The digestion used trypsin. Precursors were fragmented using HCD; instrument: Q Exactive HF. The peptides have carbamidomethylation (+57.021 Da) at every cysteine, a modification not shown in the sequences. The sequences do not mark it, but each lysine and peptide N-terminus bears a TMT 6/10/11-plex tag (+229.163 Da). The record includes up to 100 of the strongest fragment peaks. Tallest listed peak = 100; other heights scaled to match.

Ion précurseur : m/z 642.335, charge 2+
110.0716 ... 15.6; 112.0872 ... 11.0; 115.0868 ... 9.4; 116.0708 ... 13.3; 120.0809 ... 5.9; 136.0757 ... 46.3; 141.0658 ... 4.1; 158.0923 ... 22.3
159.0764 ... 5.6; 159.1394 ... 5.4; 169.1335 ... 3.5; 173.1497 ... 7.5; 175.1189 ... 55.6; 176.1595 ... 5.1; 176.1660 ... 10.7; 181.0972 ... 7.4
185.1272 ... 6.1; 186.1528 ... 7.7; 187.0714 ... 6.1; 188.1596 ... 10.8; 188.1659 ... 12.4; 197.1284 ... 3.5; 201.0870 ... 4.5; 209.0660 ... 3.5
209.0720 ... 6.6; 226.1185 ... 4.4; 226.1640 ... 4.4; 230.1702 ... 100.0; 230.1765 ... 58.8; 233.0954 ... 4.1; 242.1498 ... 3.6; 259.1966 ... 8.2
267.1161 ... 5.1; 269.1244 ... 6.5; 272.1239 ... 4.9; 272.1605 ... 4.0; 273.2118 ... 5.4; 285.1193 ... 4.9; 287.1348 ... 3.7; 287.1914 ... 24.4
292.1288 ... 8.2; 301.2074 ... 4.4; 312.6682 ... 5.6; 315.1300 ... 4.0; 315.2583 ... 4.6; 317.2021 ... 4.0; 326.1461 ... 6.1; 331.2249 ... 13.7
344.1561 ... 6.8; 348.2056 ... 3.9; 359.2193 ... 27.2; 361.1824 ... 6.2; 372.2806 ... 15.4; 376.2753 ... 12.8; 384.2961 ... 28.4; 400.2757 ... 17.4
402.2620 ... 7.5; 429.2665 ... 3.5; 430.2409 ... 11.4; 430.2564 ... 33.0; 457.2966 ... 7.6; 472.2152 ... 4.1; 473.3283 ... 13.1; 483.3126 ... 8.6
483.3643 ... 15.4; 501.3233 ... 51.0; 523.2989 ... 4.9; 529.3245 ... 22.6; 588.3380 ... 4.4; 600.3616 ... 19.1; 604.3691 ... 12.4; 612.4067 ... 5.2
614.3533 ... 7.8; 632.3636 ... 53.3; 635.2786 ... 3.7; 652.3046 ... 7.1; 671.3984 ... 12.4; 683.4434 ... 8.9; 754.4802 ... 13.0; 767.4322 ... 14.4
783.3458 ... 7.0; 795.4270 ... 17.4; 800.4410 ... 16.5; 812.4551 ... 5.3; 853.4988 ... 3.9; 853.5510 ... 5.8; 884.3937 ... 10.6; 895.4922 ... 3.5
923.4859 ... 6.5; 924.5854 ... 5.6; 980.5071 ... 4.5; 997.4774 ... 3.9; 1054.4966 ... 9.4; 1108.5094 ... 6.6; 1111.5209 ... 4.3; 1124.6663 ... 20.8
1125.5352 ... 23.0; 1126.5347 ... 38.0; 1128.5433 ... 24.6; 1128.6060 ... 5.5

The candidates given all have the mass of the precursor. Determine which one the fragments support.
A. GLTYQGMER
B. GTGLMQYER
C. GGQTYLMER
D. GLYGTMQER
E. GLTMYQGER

E, that is, GLTMYQGER.

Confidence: almost certain
Marked peaks: 175.12 (y1), 361.18 (y3), 652.30 (y5), 783.35 (y6), 884.39 (y7), 997.48 (y8), 287.19 (b1), 400.28 (b2), 501.32 (b3), 632.36 (b4), 795.43 (b5), 923.49 (b6), 980.51 (b7), 158.09 (y1-NH3), 287.13 (y2-NH3), 344.16 (y3-NH3), 472.22 (y4-NH3), 635.28 (y5-NH3), 483.31 (b3-H2O), 614.35 (b4-H2O), 259.20 (a1), 372.28 (a2), 473.33 (a3), 604.37 (a4), 767.43 (a5), 895.49 (a6), 315.13 (int. QGE), 112.09 (immonium R-NH3), 136.08 (immonium Y), 230.17 (tag ion)